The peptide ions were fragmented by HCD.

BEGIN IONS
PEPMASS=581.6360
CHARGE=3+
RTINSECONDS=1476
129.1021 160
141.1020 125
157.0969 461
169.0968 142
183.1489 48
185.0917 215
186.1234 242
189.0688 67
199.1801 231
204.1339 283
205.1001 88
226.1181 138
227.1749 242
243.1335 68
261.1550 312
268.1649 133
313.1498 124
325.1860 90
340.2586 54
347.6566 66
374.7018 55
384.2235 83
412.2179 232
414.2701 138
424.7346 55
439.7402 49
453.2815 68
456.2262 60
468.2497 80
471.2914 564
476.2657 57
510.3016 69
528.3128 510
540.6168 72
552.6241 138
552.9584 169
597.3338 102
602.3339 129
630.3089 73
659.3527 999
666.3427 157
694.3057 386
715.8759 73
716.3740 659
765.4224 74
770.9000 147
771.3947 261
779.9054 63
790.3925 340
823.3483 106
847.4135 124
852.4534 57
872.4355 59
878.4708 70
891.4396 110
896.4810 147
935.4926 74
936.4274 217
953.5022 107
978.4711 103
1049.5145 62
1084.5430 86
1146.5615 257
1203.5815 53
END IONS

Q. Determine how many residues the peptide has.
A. 18 residues in total.

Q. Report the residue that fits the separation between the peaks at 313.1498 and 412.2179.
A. The residue mass of valine (V) is 99.0684, which matches the gap of 99.0681.

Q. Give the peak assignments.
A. 141.1020 (PA-CO internal) | 157.0969 (a2) | 169.0968 (PA internal) | 185.0917 (b2) | 186.1234 (y2-H2O) | 189.0688 (MG internal) | 204.1339 (y2) | 226.1181 (PQ internal) | 261.1550 (y3) | 268.1649 (GPL internal) | 313.1498 (b3) | 325.1860 (PQV internal) | 384.2235 (a4) | 412.2179 (b4) | 439.7402 (b9-H2O++) | 453.2815 (PQVK internal) | 471.2914 (y5) | 528.3128 (y6) | 552.6241 (y17+++) | 552.9584 (y17+++ isotope) | 659.3527 (y7) | 666.3427 (y14++) | 715.8759 (y15++) | 716.3740 (y8) | 770.9000 (y16-H2O++) | 771.3947 (y16-NH3++) | 779.9054 (y16++) | 847.4135 (y9) | 878.4708 (b9-H2O) | 896.4810 (b9) | 1084.5430 (b11) | 1203.5815 (y13)

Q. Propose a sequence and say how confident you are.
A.
1. SPQVKPASTMGMGPLGKG, 99%